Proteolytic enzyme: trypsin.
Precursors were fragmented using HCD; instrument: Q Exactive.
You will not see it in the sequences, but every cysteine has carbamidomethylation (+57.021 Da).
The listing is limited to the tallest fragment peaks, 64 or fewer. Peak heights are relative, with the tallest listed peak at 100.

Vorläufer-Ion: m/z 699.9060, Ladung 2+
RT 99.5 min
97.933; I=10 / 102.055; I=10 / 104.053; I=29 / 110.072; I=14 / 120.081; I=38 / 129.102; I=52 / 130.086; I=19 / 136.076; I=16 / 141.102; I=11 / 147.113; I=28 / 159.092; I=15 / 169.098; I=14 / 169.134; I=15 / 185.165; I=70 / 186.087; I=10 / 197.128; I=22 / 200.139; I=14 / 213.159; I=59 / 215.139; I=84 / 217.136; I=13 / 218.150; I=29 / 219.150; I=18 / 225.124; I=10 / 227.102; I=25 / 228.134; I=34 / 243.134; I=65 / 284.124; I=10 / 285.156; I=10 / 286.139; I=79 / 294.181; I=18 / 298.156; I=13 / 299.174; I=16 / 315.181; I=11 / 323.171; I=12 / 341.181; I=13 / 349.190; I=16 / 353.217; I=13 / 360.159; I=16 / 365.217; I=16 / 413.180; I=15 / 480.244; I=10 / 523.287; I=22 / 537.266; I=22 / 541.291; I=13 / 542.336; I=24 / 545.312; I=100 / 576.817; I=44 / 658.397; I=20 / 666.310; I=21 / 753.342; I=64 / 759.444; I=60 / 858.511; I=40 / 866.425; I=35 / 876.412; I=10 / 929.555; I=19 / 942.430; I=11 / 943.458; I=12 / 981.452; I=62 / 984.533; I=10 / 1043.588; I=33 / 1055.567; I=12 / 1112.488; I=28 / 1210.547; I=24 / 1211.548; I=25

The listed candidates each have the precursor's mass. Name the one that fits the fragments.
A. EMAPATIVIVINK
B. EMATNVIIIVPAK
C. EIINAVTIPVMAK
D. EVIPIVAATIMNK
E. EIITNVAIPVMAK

Best fit: C
A count of matched b and y ions gives 1 for A, 2 for B, 10 for C, 1 for D and 8 for E.

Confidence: near certain
Peak annotations:
  102.055 a_1
  104.053 M immonium
  129.102 y_1-H2O
  130.086 y_1-NH3
  147.113 y_1
  200.139 y_2-H2O
  215.139 a_2
  218.150 y_2
  225.124 b_2-H2O
  243.134 b_2
  285.156 int NAV
  299.174 int INA
  349.190 y_3
  523.287 b_5-H2O
  545.312 y_5
  658.397 y_6
  759.444 y_7
  858.511 y_8
  929.555 y_9
  1043.588 y_10